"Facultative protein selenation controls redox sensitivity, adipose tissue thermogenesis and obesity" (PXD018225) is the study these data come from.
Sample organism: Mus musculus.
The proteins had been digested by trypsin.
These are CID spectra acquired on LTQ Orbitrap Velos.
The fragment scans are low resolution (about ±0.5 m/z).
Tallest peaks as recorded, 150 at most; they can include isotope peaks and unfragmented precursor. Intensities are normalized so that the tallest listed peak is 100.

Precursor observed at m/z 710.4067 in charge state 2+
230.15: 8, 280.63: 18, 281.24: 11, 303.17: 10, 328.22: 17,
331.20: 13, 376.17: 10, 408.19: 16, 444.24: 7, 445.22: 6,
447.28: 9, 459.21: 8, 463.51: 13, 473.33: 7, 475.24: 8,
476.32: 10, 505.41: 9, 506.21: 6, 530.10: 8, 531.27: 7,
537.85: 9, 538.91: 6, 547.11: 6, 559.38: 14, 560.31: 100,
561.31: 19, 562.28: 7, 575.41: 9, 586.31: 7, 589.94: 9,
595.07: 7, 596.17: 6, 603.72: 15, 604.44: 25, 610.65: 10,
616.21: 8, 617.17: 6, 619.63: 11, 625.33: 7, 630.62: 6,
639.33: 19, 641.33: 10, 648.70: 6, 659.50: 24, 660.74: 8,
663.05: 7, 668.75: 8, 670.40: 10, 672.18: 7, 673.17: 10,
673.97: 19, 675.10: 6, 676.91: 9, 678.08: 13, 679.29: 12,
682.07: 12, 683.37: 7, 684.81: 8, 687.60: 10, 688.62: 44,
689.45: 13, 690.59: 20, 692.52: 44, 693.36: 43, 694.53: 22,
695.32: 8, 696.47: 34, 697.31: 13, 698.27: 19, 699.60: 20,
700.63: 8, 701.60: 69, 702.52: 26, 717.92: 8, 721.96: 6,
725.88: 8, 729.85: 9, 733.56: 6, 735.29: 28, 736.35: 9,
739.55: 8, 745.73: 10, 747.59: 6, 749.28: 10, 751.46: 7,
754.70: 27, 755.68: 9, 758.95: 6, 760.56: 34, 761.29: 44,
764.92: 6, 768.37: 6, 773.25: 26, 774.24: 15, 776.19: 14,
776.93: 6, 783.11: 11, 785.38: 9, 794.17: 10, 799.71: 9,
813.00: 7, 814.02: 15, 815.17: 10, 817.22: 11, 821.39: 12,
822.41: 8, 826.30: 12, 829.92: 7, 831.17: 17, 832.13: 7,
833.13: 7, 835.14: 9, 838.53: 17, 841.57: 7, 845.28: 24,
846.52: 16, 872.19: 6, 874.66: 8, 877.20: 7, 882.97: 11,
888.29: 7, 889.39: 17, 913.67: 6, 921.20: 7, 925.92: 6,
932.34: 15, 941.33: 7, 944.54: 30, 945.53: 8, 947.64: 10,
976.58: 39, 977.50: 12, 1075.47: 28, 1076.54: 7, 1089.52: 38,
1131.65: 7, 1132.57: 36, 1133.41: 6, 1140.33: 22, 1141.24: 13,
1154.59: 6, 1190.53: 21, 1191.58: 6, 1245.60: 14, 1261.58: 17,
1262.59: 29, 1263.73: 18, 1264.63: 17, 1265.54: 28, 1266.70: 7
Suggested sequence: [TMT6plex]-TLSQWVMGIR, secure
Mods: a TMT 6/10/11-plex tag on the N-terminus
Formula: C61[13C]4H107N16[15N]O16S
Calculated monoisotopic mass: 1418.7907 Da
Error: +5.7 ppm
Cleavages seen: 9 of 9
Protein's organism: Mus musculus
Measured neutral mass: 1418.799 Da
Fragment matches: 476.32 -> y4 | 575.41 -> y5 | 761.29 -> y6 | 889.39 -> y7 | 976.58 -> y8 | 1089.52 -> y9 | 331.20 -> b1 | 444.24 -> b2 | 659.50 -> b4 | 845.28 -> b5 | 944.54 -> b6 | 1075.47 -> b7 | 1132.57 -> b8 | 1245.60 -> b9 | 459.21 -> y4-NH3 | 641.33 -> b4-H2O | 303.17 -> a1 | 701.60 -> precursor-H2O^2+ | 945.53 -> b6 M+1 | 977.50 -> y8 M+1 | 1076.54 -> b7 M+1 | 1133.41 -> b8 M+1